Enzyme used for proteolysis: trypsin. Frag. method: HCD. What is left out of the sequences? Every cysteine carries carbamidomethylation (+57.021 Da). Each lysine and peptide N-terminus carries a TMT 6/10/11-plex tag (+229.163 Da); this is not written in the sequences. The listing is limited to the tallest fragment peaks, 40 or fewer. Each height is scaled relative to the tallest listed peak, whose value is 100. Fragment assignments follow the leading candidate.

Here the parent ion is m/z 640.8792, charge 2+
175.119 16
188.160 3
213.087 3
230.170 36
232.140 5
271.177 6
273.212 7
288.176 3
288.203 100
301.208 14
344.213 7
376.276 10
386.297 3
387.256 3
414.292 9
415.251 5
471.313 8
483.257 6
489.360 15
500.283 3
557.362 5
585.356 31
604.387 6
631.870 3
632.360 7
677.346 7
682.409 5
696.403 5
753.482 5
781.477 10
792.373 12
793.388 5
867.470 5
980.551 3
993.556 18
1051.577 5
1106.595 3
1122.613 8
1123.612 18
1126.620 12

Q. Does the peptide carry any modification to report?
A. No, none to report.

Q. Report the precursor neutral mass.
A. The m/z less the proton mass (1.00728), all multiplied by 2, is 1279.744 Da.

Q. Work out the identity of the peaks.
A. y(1) 175.119 | internal-PD 213.087 | tag ion 230.170 | y(2)-NH3 271.177 | a(1) 273.212 | y(2) 288.203 | b(1) 301.208 | a(2) 386.297 | b(2) 414.292 | b(3) 471.313 | y(4)-NH3 483.257 | y(4) 500.283 | a(4) 557.362 | b(4) 585.356 | precursor-H2O²⁺ 631.870 | b(5) 682.409 | y(6) 696.403 | a(6) 753.482 | b(6) 781.477 | y(8) 867.470 | y(9) 980.551 | b(8) 993.556

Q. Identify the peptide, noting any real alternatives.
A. ALGNPVPDIR
Estimated probability: 99%
Alternative assignments: none found